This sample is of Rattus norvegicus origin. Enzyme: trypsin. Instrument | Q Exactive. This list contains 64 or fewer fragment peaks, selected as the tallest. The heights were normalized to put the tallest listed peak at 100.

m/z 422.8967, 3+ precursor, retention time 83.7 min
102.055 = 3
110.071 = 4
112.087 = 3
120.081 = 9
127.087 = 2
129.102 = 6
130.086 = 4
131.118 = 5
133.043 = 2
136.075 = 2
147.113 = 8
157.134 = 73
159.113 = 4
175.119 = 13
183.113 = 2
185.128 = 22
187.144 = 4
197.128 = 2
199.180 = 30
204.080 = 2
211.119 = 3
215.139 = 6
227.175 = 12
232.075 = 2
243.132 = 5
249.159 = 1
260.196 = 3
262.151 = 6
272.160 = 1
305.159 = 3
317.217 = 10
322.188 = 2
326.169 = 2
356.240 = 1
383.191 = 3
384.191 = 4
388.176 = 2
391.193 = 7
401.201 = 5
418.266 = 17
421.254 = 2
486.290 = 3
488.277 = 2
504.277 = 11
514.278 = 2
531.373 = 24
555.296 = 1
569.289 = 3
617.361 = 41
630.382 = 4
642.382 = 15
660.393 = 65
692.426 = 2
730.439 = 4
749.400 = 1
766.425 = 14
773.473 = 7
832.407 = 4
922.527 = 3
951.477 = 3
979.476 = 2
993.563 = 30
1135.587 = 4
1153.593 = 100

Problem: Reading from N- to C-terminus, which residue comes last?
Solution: Arginine (R)

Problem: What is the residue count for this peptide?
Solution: Length: 10 residues.

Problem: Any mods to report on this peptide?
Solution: Yes: carbamidomethylation on C2.

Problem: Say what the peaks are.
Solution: {"y1": 175.119, "y2": 322.188, "y3": 421.254, "y6": 766.425, "y7": 922.527, "y8": 993.563, "y9": 1153.593, "y2-NH3": 305.159, "y6-NH3": 749.400, "y8-H2O++": 488.277, "y9-H2O": 1135.587, "internal C(cam)AR": 388.176, "immonium R-NH3": 112.087, "immonium F": 120.081, "immonium C(cam)": 133.043}

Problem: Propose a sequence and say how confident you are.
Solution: IC(cam)ARPFTVFR
Assignment confidence: near certain, 99%
Lower-ranked matches: none in contention
Likely interfering peptide: ALELTGLK (2+), giving y1 147.113, b2 185.128, y2 260.196, y3 317.217, y4 418.266, y6 660.393, y7 773.473